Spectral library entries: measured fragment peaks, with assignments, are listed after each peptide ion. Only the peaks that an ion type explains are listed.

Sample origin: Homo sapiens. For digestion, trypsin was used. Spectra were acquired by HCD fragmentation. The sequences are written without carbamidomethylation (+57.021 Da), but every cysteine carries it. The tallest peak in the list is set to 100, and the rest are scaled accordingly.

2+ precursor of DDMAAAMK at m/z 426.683
(737.331,7) "y7"; (622.304,65) "y6"; (491.263,100) "y5"; (486.161,2) "b5-H2O"; (433.140,2) "b4";
(420.226,54) "y4"; (415.125,2) "b4-H2O"; (389.148,2) "DMAA internal"; (362.101,9) "b3"; (349.190,32) "y3";
(345.159,20) "MAAA internal"; (344.090,11) "b3-H2O"; (334.104,2) "a3"; (318.113,3) "DMA internal"; (311.656,2) "y6^2";
(278.153,45) "y2"; (274.122,19) "MAA internal"; (260.142,8) "y2-H2O"; (247.075,4) "DM internal"; (231.061,52) "b2";
(219.079,9) "DM-CO internal"; (214.118,32) "AAA internal"; (213.049,2) "b2-H2O"; (203.084,8) "MA internal"; (203.066,57) "a2";
(175.090,10) "MA-CO internal"; (147.113,53) "y1"; (143.081,7) "AA internal"; (130.086,27) "y1-NH3"; (129.102,50) "y1-H2O";
(115.087,4) "AA-CO internal"; (104.053,88) "immonium M"
Probability: 0.99

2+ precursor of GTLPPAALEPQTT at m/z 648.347
(1024.532,34) "y10"; (1006.511,10) "y10-H2O"; (927.476,8) "y9"; (850.461,18) "b9"; (832.458,12) "b9-H2O";
(721.417,11) "b8"; (703.403,6) "b8-H2O"; (608.338,17) "b7"; (590.329,7) "b7-H2O"; (579.313,100) "PPAALE internal";
(575.266,6) "y5"; (482.261,13) "PAALE internal"; (450.270,31) "PPAAL internal"; (446.224,72) "y4"; (429.201,10) "y4-NH3";
(428.213,38) "y4-H2O"; (353.219,7) "PAAL internal"; (349.173,6) "y3"; (337.187,27) "PPAA internal"; (331.162,7) "y3-H2O";
(327.166,29) "PQT internal"; (309.155,6) "PQT-H2O internal"; (272.161,8) "b3"; (266.149,24) "PPA internal"; (254.149,48) "b3-H2O";
(240.134,11) "PAA internal"; (221.113,33) "y2"; (203.102,31) "y2-H2O"; (159.076,14) "b2"; (141.066,10) "b2-H2O";
(120.066,27) "y1"; (102.055,18) "y1-H2O"; (101.071,15) "immonium Q"
Probability: 0.99

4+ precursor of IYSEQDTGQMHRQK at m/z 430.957
(884.454,5) "y7"; (722.832,4) "y12^2"; (713.829,8) "y12-H2O^2"; (699.373,23) "y5"; (682.338,3) "y5-NH3";
(670.314,7) "y11-H2O^2"; (614.796,4) "y10^2"; (606.285,17) "y10-NH3^2"; (605.793,7) "y10-H2O^2"; (568.331,24) "y4";
(550.766,47) "y9^2"; (541.760,20) "y9-H2O^2"; (493.253,68) "y8^2"; (484.246,11) "y8-H2O^2"; (475.217,11) "b4-H2O";
(442.729,70) "y7^2"; (434.216,11) "y7-NH3^2"; (425.208,4) "MHR internal"; (414.219,3) "y6^2"; (405.706,10) "y6-NH3^2";
(364.186,13) "b3"; (350.190,10) "y5^2"; (346.176,8) "b3-H2O"; (345.140,4) "SEQ internal"; (329.171,3) "y8^3";
(287.134,5) "TGQ internal"; (284.669,4) "y4^2"; (277.155,27) "b2"; (258.145,5) "y2-NH3"; (257.160,4) "y2-H2O";
(251.102,9) "YS internal"; (249.159,54) "a2"; (244.093,4) "QD internal"; (233.091,3) "YS-H2O internal"; (223.107,11) "YS-CO internal";
(217.082,22) "SE internal"; (216.098,4) "QD-CO internal"; (199.071,10) "SE-H2O internal"; (189.087,26) "SE-CO internal"; (186.087,10) "GQ internal";
(159.076,3) "TG internal"; (147.113,6) "y1"; (136.076,100) "immonium Y"; (130.086,4) "y1-NH3"; (129.102,14) "y1-H2O";
(110.071,6) "immonium H"; (102.055,6) "immonium E"; (101.071,17) "immonium Q"
Probability: 0.99

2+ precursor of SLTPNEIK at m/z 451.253
(701.382,39) "y6"; (683.371,4) "y6-H2O"; (624.298,4) "b6-H2O"; (600.335,44) "y5"; (583.314,2) "y5-NH3";
(582.322,1) "y5-H2O"; (503.282,8) "y4"; (486.256,2) "y4-NH3"; (454.229,7) "PNEI internal"; (442.248,5) "prec-H2O^2";
(442.192,10) "TPNE internal"; (426.233,2) "LTPN internal"; (398.730,3) "y7-H2O^2"; (389.239,5) "y3"; (371.228,3) "y3-H2O";
(357.178,1) "NEI internal"; (351.195,5) "y6^2"; (342.189,9) "y6-H2O^2"; (341.145,14) "PNE internal"; (313.152,2) "TPN internal";
(302.171,6) "b3"; (300.671,13) "y5^2"; (295.140,2) "TPN-H2O internal"; (260.197,8) "y2"; (244.094,2) "NE internal";
(215.139,3) "LT internal"; (212.103,4) "PN internal"; (201.123,37) "b2"; (199.107,2) "TP internal"; (197.128,3) "LT-H2O internal";
(181.097,2) "TP-H2O internal"; (173.128,100) "a2"; (171.113,2) "TP-CO internal"; (147.113,15) "y1"; (130.086,9) "y1-NH3";
(129.102,14) "y1-H2O"; (102.055,3) "immonium E"
Probability: 0.99